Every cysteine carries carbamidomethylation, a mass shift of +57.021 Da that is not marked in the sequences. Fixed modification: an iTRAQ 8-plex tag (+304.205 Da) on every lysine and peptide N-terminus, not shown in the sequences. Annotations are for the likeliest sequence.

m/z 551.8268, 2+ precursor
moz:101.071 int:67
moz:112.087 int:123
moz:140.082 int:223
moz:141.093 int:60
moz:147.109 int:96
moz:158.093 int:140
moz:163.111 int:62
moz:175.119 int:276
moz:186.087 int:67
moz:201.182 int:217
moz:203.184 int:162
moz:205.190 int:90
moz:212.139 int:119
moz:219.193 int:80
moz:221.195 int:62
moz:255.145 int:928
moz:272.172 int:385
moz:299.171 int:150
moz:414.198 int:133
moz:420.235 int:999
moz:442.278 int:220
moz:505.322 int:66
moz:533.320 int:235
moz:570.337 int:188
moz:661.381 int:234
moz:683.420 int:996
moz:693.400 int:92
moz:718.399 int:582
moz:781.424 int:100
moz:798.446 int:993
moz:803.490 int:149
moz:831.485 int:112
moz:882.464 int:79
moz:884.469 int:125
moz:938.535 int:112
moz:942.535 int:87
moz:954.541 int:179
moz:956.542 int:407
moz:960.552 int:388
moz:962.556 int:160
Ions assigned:
mz,ion
175.12,y1
272.17,y2
442.28,y4
570.34,y5
683.42,y6
420.24,b1
533.32,b2
661.38,b3
718.40,b4
831.49,b5
158.09,y1-NH3
255.15,y2-NH3
505.32,a2
803.49,a5
186.09,internal-QG
299.17,internal-IQG
101.07,imm Q
112.09,imm R-NH3
Peptide: DIQGLPR (confidence 0.98)
Modifications: only the fixed ones
Chemical formula: C41[13C]7H83N14[15N]O14
Mass error: -5.3 ppm
Share of listed intensity explained: 60%
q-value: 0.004
Source protein: EH domain containing 2 (EHD2, A0A452EA50)
Position in protein: 281-287
Taxon: Capra hircus
Neutral mass: 1101.639 Da
Order taken from the database: none

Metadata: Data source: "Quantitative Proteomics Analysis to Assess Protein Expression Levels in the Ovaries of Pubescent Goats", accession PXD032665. The sample was taken from Capra hircus. Sample details: strain: Anhui white goat; material: ovary; itraq mix: prepubertal and pubertal ovaries. Digestion of the proteins employed trypsin. Measured on Q Exactive HF.